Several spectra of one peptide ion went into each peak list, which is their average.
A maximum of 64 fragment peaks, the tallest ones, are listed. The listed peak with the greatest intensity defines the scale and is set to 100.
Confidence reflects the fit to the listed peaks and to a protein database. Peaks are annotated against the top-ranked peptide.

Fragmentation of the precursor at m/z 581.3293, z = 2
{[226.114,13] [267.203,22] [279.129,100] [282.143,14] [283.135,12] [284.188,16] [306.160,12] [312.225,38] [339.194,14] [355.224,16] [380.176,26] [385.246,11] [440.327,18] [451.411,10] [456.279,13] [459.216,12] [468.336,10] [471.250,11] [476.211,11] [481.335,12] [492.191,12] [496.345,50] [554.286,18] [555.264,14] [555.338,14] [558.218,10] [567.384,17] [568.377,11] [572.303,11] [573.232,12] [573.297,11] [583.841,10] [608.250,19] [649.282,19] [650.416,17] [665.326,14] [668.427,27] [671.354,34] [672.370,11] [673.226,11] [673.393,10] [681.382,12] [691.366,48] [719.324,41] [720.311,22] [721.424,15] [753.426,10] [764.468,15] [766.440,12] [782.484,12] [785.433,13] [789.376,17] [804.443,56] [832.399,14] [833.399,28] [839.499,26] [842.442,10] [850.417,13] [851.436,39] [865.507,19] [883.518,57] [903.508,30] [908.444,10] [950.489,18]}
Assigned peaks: y2 (279.129); y3 (380.176); y8 (850.417); b3 (312.225); b5 (496.345); b6 (567.384); b7 (668.427); b8 (782.484); b9 (883.518); y4-H2O (476.211); y6-NH3 (649.282); y7-H2O (719.324); y7-NH3 (720.311); y8-H2O (832.399); y8-NH3 (833.399); b7-H2O (650.416); b8-H2O (764.468); b9-H2O (865.507); prec-H2O++ (572.303); int VLAA (355.224)
Hits:
1. VLVLAATNTPY, probability 99%
Chemical formula: C54H88N12O16; Residues whose order the peaks leave open: V1-V3, L4-A5, P10-Y11

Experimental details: The sample originates from Zea mays. Fragmentation was done with CID.